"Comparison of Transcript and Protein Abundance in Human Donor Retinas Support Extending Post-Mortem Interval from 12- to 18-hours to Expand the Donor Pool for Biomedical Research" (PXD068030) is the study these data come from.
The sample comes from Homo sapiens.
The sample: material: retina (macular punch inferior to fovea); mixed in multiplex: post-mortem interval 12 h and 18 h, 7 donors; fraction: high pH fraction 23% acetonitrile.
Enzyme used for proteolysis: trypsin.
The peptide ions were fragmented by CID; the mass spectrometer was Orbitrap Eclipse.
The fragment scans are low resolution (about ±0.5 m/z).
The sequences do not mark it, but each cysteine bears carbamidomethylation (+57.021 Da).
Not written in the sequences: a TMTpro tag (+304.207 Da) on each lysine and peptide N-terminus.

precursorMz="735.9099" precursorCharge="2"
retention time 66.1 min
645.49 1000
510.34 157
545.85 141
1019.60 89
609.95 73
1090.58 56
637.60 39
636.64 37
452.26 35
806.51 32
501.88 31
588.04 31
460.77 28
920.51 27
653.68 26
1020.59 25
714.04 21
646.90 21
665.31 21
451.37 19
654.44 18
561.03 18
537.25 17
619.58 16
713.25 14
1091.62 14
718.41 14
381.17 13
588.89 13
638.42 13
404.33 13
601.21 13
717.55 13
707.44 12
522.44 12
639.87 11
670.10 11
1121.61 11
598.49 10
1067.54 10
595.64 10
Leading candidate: VSTTLNVAQAY (prob. 0.90)
Formula: C59[13C]7H108N14[15N]2O21; Calculated monoisotopic mass: 1469.8050 Da; Share of listed intensity explained: 13%; Backbone bonds with an ion: 4 of 10; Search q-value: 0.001; Protein: Unconventional myosin-Ib (MYO1B, O43795); Taxon: Homo sapiens; Residues the ladder does not order: V1-L5, Q9-Y11
Fragment ions: y3+ (381.17), y4+ (452.26), b5+ (806.51), b6+ (920.51), b7+ (1019.60), b8+ (1090.58), b7+ isotope (1020.59), b8+ isotope (1091.62)